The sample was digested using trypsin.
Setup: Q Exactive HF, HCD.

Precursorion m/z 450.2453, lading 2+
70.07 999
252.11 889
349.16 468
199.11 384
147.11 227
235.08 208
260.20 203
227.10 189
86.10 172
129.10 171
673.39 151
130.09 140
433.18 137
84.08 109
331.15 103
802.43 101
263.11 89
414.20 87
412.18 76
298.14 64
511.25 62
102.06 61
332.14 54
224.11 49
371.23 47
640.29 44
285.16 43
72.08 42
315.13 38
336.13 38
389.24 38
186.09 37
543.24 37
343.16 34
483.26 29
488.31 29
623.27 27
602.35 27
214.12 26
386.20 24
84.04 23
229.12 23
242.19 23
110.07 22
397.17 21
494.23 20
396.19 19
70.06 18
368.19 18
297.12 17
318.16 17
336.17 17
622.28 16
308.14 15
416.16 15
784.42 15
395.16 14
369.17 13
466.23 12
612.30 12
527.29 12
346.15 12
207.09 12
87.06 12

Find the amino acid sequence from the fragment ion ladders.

Precursor (2+) at m/z 450.2453: neutral mass 898.476 Da.

y ions: C-terminus first, starting mass water plus a proton (19.018):
y1 147.11: +128.09 = K
y2 260.20: +113.09 = L/I
y3 389.24: +129.04 = E
y4 488.31: +99.07 = V
y5 602.35: +114.04 = N
y6 673.39: +71.04 = A
y7 802.43: +129.04 = E
MH+ exceeds the last y ion by 97.05, corresponding to P

b series, read from the N-terminus, beginning at a proton (1.007):
b2 227.10: +226.09 = tentatively E + P, order unknown
b3 298.14: +71.04 = A
b4 412.18: +114.04 = N
b5 511.25: +99.07 = V
b6 640.29: +129.04 = E
Interval from the last b ion to the full peptide (MH+ less H2O): 241.18 = tentatively K + L/I, order unknown

Match = PEANVEIK, mass (calc.) = 898.476 Da. Telling L from I takes more than these masses.

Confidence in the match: firm, 99%
Peak annotations:
147.11  y1
260.20  y2
389.24  y3
488.31  y4
602.35  y5
673.39  y6
802.43  y7
227.10  b2
298.14  b3
412.18  b4
511.25  b5
640.29  b6
129.10  y1-H2O
130.09  y1-NH3
242.19  y2-H2O
371.23  y3-H2O
784.42  y7-H2O
395.16  b4-NH3
494.23  b5-NH3
622.28  b6-H2O
623.27  b6-NH3
199.11  a2
483.26  a5
612.30  a6
186.09  int AN
214.12  int NV
229.12  int VE
285.16  int ANV
297.12  int EAN-H2O
315.13  int EAN
343.16  int NVE
414.20  int EANV
70.07  immonium P
72.08  immonium V
84.04  immonium E-H2O
84.08  immonium K-NH3
86.10  immonium L/I
87.06  immonium N
102.06  immonium E